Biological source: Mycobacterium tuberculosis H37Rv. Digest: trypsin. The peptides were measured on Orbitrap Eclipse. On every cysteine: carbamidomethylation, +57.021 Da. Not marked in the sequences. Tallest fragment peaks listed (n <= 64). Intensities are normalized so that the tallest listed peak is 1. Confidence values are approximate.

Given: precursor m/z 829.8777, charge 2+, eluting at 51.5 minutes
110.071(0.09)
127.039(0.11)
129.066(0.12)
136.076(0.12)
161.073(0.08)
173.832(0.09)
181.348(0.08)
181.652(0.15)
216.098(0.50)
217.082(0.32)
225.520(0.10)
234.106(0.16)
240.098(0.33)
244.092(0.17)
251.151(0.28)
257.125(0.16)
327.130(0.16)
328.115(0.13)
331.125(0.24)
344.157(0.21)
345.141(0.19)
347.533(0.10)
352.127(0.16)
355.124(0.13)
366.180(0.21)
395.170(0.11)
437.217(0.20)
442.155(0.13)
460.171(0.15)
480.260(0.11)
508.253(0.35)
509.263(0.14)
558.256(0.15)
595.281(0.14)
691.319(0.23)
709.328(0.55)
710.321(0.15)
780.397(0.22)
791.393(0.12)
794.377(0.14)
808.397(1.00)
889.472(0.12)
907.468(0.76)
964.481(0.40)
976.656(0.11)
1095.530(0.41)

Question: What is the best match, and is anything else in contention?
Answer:
1. LHDAASNVVGMSDQQS | 0.99

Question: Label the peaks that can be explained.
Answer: 234.106 (y2), 251.151 (b2), 366.180 (b3), 437.217 (b4), 508.253 (b5), 595.281 (b6), 709.328 (b7), 808.397 (b8), 907.468 (b9), 964.481 (b10), 1095.530 (b11), 216.098 (y2-H2O), 217.082 (y2-NH3), 344.157 (y3-H2O), 345.141 (y3-NH3), 460.171 (y4-NH3), 691.319 (b7-H2O), 480.260 (a5), 780.397 (a8), 244.092 (int DQ), 257.125 (int QQ), 331.125 (int SDQ), 395.170 (int HDAA), 110.071 (Imm-H)

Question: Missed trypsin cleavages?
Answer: Missed cleavages: none.

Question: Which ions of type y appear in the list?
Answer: y2.

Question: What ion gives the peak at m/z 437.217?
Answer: The peak at m/z 437.217 is the ion b4, which here means the first 4 residues (LHDA), charge 1+.